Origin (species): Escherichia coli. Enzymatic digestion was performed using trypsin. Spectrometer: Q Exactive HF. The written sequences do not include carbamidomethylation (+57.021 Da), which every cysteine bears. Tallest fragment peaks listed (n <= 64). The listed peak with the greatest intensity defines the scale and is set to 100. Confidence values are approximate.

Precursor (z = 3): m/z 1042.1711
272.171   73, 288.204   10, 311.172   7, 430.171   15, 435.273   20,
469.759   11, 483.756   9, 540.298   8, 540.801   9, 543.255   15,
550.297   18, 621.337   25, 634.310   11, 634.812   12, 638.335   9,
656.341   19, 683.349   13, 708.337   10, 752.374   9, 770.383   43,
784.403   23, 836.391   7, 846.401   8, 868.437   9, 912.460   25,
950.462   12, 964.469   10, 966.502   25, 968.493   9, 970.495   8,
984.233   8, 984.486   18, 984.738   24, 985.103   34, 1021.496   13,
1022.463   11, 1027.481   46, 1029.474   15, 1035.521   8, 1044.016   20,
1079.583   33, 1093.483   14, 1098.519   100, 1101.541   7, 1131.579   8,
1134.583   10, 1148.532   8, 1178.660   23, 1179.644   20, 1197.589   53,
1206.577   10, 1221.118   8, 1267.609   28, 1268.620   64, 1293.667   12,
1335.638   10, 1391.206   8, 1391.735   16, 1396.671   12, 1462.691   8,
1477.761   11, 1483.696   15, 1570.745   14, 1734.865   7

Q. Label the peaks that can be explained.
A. {"288.204": "y2", "435.273": "y3", "550.297": "y4", "621.337": "y5", "311.172": "y5++", "784.403": "y6", "912.460": "y7", "1027.481": "y8", "1098.519": "y9", "1197.589": "y10", "1268.620": "y11", "634.812": "y11++", "1396.671": "y12", "1483.696": "y13", "1570.745": "y14", "836.391": "y15++", "430.171": "b3", "543.255": "b4", "656.341": "b5", "770.383": "b6", "966.502": "b8", "483.756": "b8++", "1079.583": "b9", "540.298": "b9++", "1178.660": "b10", "1293.667": "b11", "964.469": "b17++", "638.335": "b5-H2O", "752.374": "b6-H2O", "540.801": "b9++ 13C"}

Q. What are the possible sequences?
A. EYHLLNPVIVDCTSSQAVADQYADFLR (99%)

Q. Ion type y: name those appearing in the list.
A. y2, y3, y4, y5, y6, y7, y8, y9, y10, y11, y12, y13, y14 and y15.